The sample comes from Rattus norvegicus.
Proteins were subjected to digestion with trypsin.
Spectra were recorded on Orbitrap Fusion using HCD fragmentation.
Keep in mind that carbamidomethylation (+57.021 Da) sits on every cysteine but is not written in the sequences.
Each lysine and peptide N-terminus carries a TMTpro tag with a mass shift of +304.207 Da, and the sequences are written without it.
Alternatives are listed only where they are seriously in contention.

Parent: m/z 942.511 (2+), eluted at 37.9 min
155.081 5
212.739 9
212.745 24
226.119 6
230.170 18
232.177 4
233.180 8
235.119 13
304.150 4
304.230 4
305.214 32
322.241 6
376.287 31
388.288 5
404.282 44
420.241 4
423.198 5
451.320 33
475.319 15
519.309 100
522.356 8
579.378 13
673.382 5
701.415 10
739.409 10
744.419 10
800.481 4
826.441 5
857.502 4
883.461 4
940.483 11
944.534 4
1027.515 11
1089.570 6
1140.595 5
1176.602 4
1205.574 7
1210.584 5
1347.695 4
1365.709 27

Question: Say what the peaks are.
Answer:
m/z 155.081: internal PG
m/z 226.119: internal PGA
m/z 305.214: tag ion
m/z 376.287: a1
m/z 404.282: b1
m/z 451.320: y1
m/z 519.309: b2
m/z 522.356: y2
m/z 579.378: y3
m/z 673.382: b4
m/z 739.409: y4
m/z 744.419: b5
m/z 826.441: y5
m/z 857.502: b6
m/z 883.461: y6
m/z 940.483: y7
m/z 944.534: b7
m/z 1027.515: y8
m/z 1140.595: y9
m/z 1347.695: y12-H2O
m/z 1365.709: y12

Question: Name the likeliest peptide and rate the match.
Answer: VDPGALSGGSCGAK, high